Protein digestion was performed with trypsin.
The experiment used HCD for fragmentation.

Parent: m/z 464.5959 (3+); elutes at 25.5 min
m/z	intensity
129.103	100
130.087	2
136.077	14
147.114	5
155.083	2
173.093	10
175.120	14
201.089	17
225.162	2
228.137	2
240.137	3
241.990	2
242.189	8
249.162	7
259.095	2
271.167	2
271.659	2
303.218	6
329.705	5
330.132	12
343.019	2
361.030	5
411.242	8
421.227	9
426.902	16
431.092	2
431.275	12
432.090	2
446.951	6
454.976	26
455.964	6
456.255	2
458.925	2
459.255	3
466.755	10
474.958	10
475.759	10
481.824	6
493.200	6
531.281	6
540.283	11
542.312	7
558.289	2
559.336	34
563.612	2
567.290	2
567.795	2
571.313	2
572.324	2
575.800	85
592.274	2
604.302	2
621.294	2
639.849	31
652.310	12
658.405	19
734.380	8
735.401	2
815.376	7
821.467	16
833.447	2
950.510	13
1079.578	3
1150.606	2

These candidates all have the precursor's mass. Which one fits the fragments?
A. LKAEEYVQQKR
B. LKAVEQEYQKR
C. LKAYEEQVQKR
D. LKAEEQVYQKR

A

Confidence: confident
Fragment annotation: 175.120 [y1]; 303.218 [y2]; 431.275 [y3]; 559.336 [y4]; 658.405 [y5]; 329.705 [y5 2+]; 821.467 [y6]; 411.242 [y6 2+]; 950.510 [y7]; 475.759 [y7 2+]; 540.283 [y8 2+]; 1150.606 [y9]; 575.800 [y9 2+]; 639.849 [y10 2+]; 426.902 [y10 3+]; 242.189 [b2]; 571.313 [b5]; 734.380 [b6]; 833.447 [b7]; 542.312 [y4-NH3]; 271.659 [y4-NH3 2+]; 466.755 [y7-H2O 2+]; 531.281 [y8-H2O 2+]; 567.290 [y9-NH3 2+]; 225.162 [b2-NH3]; 458.925 [parent-NH3 3+]; 173.093 [AE-CO internal]; 201.089 [AE internal]; 228.137 [VQ internal]; 259.095 [EE internal]; 330.132 [AEE internal]; 493.200 [AEEY internal]; 136.077 [imm(Y)]; 567.795 [y9-NH3 2+ 13C]